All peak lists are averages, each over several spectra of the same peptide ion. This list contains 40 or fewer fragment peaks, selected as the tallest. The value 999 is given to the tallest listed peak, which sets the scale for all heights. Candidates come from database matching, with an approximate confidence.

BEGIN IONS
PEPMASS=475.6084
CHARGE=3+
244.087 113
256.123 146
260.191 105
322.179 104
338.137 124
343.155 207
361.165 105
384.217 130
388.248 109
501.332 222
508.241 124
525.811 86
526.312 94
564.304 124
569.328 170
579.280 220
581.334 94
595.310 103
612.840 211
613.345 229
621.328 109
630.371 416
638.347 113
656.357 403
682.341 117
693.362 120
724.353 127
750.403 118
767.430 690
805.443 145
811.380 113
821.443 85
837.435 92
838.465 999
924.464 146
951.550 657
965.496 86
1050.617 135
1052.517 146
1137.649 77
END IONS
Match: LSSSVIAHELQLK
Confidence in the match: 99%
Not ruled out: none close
Modifications: none | Theoretical neutral mass: 1423.8035 Da | Backbone bonds with an ion: 11 of 12
Explained peaks: y7 at 838.465, y6 at 767.430, y8 at 951.550, y5 at 630.371, y12++ at 656.357, y5-NH3 at 613.345, y4 at 501.332, y11++ at 612.840, y10++ at 569.328, b9 at 924.464, y9 at 1050.617, y6++ at 384.217, int(HELQ) at 508.241, int(AHE) at 338.137, y6-NH3 at 750.403, y3 at 388.248, int(SSSV) at 361.165, y2 at 260.191, int(IAH) at 322.179, y9++ iso1 at 526.312, y9++ at 525.811, y7-NH3 at 821.443, y10 at 1137.649

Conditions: The sample material stems from Zea mays. Precursors were fragmented using CID.